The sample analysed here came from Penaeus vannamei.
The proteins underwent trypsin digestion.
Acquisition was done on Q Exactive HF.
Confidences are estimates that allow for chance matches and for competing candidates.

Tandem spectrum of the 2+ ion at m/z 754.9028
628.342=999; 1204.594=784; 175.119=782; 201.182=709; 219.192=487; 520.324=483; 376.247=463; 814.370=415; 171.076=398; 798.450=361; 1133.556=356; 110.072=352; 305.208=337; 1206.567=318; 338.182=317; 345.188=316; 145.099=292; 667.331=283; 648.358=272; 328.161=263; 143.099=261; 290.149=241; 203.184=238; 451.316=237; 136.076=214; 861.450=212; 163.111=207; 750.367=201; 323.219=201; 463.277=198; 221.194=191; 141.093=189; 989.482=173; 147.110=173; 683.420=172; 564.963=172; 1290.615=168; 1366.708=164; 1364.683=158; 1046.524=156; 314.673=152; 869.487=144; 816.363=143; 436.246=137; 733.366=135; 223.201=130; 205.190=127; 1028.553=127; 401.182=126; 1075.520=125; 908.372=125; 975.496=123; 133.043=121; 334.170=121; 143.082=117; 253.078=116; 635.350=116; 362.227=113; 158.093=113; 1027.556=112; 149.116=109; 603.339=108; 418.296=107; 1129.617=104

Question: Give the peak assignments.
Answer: 158.093: y(1)-NH3 | 175.119: y(1) | 376.247: b(1) | 463.277: b(2) | 520.324: y(4) | 635.350: y(5) | 648.358: b(4) | 861.450: y(7) | 975.496: y(8) | 989.482: b(7) | 1046.524: y(9) | 1133.556: y(10)

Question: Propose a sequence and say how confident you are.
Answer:
* [+304.2054]-ASANPEDVVFR (99%)

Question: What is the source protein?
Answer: Putative hemicentin-1 isoform X2 (C7M84_007256, A0A3R7MML6), residues 925 to 935.

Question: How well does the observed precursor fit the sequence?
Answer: With a calculated m/z of 754.9042, the error comes to -1.8 ppm.

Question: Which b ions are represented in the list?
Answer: b1, b2, b4 and b7.